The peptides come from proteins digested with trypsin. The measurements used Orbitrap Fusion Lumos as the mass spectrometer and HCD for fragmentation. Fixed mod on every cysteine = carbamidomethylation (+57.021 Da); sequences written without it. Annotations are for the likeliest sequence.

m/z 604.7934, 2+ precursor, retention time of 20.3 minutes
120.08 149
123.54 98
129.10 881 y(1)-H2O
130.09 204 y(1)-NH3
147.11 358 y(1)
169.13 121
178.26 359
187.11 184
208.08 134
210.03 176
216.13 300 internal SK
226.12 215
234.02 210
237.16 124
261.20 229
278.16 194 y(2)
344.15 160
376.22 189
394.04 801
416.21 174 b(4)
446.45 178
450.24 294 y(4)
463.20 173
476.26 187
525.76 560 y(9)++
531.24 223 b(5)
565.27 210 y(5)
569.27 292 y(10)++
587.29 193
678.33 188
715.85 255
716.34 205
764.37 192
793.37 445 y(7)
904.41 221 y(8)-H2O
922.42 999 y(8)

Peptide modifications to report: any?
Nope.

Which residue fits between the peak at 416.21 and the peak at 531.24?
With a residue mass of 115.03, aspartate (D) matches the gap of 115.03.

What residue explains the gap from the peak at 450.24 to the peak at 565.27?
Between the peaks lies a gap of 115.03, matching aspartate (D), for which the residue mass is 115.03.

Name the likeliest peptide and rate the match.
ASKEDIDTAMK (confident, 99%)

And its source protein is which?
Hydroxyacyl-coenzyme A dehydrogenase, mitochondrial (Hadh, Q61425), residues 239 to 249.

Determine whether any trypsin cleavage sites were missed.
1 left uncut: after K3.

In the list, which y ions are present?
y1, y2, y4, y5, y7, y8, y9 and y10.